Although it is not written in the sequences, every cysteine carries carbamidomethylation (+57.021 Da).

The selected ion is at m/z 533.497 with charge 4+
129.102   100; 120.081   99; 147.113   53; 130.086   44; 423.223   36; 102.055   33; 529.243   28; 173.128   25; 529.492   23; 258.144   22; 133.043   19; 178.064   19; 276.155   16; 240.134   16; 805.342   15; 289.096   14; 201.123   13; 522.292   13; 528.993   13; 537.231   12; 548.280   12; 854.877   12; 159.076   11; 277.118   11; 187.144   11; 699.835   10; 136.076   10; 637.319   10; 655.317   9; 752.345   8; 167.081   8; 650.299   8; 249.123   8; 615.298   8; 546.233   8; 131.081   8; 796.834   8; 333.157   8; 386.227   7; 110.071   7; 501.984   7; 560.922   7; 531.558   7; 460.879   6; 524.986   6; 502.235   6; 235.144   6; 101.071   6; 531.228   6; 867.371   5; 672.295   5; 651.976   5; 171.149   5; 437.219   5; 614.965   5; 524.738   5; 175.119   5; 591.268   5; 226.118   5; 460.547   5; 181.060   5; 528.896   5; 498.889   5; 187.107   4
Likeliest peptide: CQKEFEKDKADDDVFEK (confident)
Formula: C91H139N23O34S
Explained intensity: 71%
Cleavages seen: 11 of 16
Source protein: Eukaryotic translation initiation factor 4 gamma 3 (EIF4G3, O43432)
Protein positions: 841-857
Residues whose order the peaks leave open: C1-Q2, K3-E4, F5-E6, D8-A10
Ion assignments:
Imm-Q	101.07
Imm-E	102.06
Imm-F	120.08
y(1)-H2O	129.10
y(1)-NH3	130.09
a(1)	133.04
y(1)	147.11
EF-CO internal	249.12
y(2)-H2O	258.14
y(2)	276.16
EF internal	277.12
b(2)	289.10
y(3)	423.22
b(11)+++	460.55
b(11)+++ iso1	460.88
b(12)+++	498.89
y(4)	522.29
precursor-H2O++++	528.99
precursor-H2O++++ iso1	529.24
precursor-H2O++++ iso2	529.49
b(13)+++	537.23
b(4)	546.23
y(10)++	591.27
y(15)+++	614.97
y(15)+++ iso1	615.30
y(5)	637.32
y(11)++	655.32
y(6)	752.35
b(13)-NH3++	796.83
b(13)++	805.34
b(14)++	854.88
y(7)	867.37

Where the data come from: Organism(s): Homo sapiens. Experimental condition: method: strong cation exchange fractionation; extract: strong cation exchange peptide fraction; fraction: SCX fraction 5. The proteins had been digested by trypsin. How were the ions fragmented? By HCD.